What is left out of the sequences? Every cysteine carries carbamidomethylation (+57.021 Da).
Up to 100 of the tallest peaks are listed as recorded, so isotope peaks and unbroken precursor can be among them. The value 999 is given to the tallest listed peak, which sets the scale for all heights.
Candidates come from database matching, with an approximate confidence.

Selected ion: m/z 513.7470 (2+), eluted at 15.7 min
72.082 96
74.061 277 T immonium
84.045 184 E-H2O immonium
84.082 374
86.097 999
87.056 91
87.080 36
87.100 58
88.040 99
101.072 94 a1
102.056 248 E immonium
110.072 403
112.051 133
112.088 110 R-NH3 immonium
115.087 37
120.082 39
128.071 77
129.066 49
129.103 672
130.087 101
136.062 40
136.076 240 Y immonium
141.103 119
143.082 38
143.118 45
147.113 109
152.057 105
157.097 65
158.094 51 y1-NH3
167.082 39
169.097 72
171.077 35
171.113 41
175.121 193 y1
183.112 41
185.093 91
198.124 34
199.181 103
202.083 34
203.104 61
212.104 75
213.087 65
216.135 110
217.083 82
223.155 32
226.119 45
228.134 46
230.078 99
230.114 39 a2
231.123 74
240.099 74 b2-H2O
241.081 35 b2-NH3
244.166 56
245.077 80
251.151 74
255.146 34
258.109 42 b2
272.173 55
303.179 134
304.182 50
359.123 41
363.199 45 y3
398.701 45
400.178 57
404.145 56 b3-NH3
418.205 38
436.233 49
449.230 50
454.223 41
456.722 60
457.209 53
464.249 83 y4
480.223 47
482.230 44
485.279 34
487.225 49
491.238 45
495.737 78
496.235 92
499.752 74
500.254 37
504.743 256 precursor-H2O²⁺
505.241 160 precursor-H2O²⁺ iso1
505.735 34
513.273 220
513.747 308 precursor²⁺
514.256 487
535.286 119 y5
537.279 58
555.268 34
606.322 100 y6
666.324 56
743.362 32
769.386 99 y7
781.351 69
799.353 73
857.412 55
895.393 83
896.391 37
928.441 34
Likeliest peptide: QEYAATTSR (99%)
Elemental formula: C42H67N13O17 | Monoisotopic mass: 1025.4778 Da | Error: +1.6 ppm | Share of listed intensity explained: 27% | Protein: SLAIN motif-containing protein 2 (SLAIN2, Q9P270) | Neutral mass: 1025.479 Da

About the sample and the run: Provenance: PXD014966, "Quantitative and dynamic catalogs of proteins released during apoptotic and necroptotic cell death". The sample under study is from Homo sapiens. Peptides were generated by digestion with trypsin. Spectra were acquired by HCD fragmentation.